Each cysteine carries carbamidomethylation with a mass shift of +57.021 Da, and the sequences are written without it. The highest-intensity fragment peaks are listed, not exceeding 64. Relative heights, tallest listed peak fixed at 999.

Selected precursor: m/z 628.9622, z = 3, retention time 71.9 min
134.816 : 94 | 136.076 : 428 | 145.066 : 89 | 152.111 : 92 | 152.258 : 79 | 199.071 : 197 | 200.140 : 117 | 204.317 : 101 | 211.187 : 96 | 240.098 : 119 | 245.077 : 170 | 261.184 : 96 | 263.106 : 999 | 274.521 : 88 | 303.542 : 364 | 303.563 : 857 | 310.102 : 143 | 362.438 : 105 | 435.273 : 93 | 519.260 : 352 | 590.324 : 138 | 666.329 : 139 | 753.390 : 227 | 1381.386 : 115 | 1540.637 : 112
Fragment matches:
mz,ion
263.106,y2 +PM(+15.99)
519.260,y5 +GAK
666.329,y6 +F
245.077,b2 +ED
Hits:
1. EDFLEQSEQLFGAKPM(+15.99) | likely, 65%
2. EDFLEQSEQLFGAKP(+15.99)M | long shot, 25%
Same sequence; the site is what is uncertain.
Source protein: Serpin family F member 2 (SERPINF2, A0A9L0TER8)
Residues: 240-255
Species: Equus caballus
Neutral mass: 1883.865 Da

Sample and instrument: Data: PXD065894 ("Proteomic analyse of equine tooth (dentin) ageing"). The sample originates from Equus caballus. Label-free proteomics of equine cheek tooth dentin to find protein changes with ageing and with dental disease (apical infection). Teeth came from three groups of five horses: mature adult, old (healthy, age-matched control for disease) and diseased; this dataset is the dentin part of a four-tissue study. Sample details: material: dentin. The peptides come from proteins digested with trypsin. The mass spectrometer was Q Exactive HF.